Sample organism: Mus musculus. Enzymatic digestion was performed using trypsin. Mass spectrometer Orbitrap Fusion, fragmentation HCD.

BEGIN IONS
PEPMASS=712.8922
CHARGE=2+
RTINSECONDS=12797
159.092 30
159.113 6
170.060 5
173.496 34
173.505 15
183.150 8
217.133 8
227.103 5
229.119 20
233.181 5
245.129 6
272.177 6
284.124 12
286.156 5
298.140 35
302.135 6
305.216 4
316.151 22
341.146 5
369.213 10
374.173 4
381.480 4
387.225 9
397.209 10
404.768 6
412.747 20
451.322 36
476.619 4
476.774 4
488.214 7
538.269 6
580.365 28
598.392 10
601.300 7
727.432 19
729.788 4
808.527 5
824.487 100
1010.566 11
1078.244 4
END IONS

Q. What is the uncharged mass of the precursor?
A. That works out to 1423.770 Da: (m/z − 1.00728) × 2.

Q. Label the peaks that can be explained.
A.
159.092	Imm-W
217.133	internal PF-CO
229.119	b2
245.129	internal PF
284.124	internal DSV-H2O
286.156	internal VW
298.140	b3-H2O
302.135	internal DSV
305.216	tag ion
316.151	b3
374.173	internal PFE
397.209	b4-H2O
412.747	y4++
451.322	y1
488.214	internal DSVW
580.365	y2
601.300	b5
727.432	y3
824.487	y4
1010.566	y5

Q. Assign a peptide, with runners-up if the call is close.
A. IDSVWPFEK(tmtpro) (99%)